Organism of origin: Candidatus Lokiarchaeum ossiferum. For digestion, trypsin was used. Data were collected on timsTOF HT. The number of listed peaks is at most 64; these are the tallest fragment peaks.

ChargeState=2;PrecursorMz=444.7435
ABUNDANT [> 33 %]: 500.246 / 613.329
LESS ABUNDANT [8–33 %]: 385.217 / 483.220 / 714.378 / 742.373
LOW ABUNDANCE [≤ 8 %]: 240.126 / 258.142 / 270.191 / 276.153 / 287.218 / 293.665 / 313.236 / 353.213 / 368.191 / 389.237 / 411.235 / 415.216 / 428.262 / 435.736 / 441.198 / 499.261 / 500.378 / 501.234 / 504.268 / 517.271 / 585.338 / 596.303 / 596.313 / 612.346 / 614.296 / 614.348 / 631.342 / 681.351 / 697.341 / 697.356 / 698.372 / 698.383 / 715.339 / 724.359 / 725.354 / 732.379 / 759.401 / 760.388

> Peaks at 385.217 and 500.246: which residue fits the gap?
Gap: 115.029 | Match: aspartate (D) | Residue mass: 115.027

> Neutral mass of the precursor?
887.472 Da, obtained as 2 × (m/z − 1.00728).

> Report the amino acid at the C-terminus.
K (lysine).

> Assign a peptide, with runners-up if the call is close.
#1 RLDDIEK (99%)

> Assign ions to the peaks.
mz,ion
258.142,y2-H2O
270.191,b2
276.153,y2
368.191,b3-NH3
385.217,b3
389.237,y3
435.736,p-H2O++
483.220,b4-NH3
500.246,b4
504.268,y4
585.338,a5
596.303,b5-NH3
613.329,b5
714.378,y6-H2O
715.339,y6-NH3
724.359,b6-H2O
725.354,b6-NH3
732.379,y6
742.373,b6

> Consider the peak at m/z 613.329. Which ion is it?
Peak m/z 613.329 -> b5: the first 5 residues (RLDDI), charge 1+.

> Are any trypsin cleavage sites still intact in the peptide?
The peptide has 1, after R1.

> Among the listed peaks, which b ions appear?
b2, b3, b4, b5 and b6.

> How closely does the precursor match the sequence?
From the calculated m/z, 444.7429, an error of +1.4 ppm follows.